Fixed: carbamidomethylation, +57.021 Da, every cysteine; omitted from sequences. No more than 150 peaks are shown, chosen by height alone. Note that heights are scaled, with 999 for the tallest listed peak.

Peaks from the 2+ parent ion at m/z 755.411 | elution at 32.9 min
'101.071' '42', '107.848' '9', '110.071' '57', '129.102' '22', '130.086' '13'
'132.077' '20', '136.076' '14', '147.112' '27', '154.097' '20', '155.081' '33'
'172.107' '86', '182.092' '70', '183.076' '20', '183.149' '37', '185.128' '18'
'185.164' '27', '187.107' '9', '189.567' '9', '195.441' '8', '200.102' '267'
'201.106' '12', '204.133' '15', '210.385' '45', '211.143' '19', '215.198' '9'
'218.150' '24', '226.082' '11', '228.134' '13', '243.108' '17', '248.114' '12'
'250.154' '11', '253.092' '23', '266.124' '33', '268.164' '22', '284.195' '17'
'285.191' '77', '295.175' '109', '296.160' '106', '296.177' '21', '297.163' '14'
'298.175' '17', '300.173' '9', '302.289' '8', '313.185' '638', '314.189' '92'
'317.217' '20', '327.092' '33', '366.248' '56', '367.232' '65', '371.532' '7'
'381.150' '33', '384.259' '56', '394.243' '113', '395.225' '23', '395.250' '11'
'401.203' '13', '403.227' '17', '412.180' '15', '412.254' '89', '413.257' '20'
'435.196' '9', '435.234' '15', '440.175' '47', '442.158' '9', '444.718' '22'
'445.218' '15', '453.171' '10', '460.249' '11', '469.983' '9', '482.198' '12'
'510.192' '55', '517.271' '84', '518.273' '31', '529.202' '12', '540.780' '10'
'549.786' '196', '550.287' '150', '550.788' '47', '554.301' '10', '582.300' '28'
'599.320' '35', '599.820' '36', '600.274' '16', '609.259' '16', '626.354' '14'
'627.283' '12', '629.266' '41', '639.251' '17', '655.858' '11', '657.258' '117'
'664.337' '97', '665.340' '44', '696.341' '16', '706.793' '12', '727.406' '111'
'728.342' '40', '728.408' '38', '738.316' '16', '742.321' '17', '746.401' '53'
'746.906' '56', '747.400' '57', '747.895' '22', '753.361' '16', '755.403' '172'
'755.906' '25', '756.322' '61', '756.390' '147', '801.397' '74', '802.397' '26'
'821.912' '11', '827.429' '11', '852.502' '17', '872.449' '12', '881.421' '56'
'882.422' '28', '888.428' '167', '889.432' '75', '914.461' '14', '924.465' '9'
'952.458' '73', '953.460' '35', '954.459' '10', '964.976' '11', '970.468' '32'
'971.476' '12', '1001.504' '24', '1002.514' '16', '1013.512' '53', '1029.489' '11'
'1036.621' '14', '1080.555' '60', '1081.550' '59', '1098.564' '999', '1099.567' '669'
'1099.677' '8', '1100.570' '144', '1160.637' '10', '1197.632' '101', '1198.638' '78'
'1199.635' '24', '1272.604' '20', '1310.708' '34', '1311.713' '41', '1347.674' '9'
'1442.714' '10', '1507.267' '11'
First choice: QALVPISHFGGGQAK - very strong, 99%
PTMs: none; Molecular formula: C68H108N20O19; Monoisotopic mass: 1508.8100 Da; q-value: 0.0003; Order taken from the database: Q1-A2, G12-Q13
Assignments: 147.112 [y_1]; 218.150 [y_2]; 403.227 [y_4]; 460.249 [y_5]; 517.271 [y_6]; 664.337 [y_7]; 801.397 [y_8]; 401.203 [y_8++]; 888.428 [y_9]; 444.718 [y_9++]; 1001.504 [y_10]; 1098.564 [y_11]; 549.786 [y_11++]; 1197.632 [y_12]; 599.320 [y_12++]; 1310.708 [y_13]; 655.858 [y_13++]; 200.102 [b_2]; 313.185 [b_3]; 412.254 [b_4]; 554.301 [b_11++]; 129.102 [y_1-H2O]; 130.086 [y_1-NH3]; 1080.555 [y_11-H2O]; 540.780 [y_11-H2O++]; 182.092 [b_2-H2O]; 183.076 [b_2-NH3]; 295.175 [b_3-H2O]; 296.160 [b_3-NH3]; 394.243 [b_4-H2O]; 395.225 [b_4-NH3]; 101.071 [a_1]; 172.107 [a_2]; 285.191 [a_3]; 384.259 [a_4]; 746.401 [precursor-H2O++]; 183.149 [PI-CO internal]; 185.128 [AL internal]; 211.143 [PI internal]; 243.108 [GGQ internal]; 284.195 [ALV internal]; 298.175 [PIS internal]; 435.234 [PISH internal]; 582.300 [PISHF internal]; 110.071 [imm H]; 201.106 [b_2 M+1]; 296.177 [b_3-H2O M+1]; 297.163 [b_3-NH3 M+1]; 314.189 [b_3 M+1]; 395.250 [b_4-H2O M+1]; 413.257 [b_4 M+1]; 445.218 [y_9++ M+1]; 518.273 [y_6 M+1]; 550.287 [y_11++ M+1]; 550.788 [y_11++ M+2]; 599.820 [y_12++ M+1]; 665.340 [y_7 M+1]; 746.906 [precursor-H2O++ M+1]; 802.397 [y_8 M+1]; 889.432 [y_9 M+1]; 1002.514 [y_10 M+1]; 1081.550 [y_11-H2O M+1]; 1099.567 [y_11 M+1]; 1100.570 [y_11 M+2]; 1198.638 [y_12 M+1]; 1199.635 [y_12 M+2]; 1311.713 [y_13 M+1]

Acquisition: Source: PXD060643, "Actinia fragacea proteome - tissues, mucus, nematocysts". Biological source: Actinia fragacea. enzyme=trypsin. Analysis was carried out on Q Exactive HF.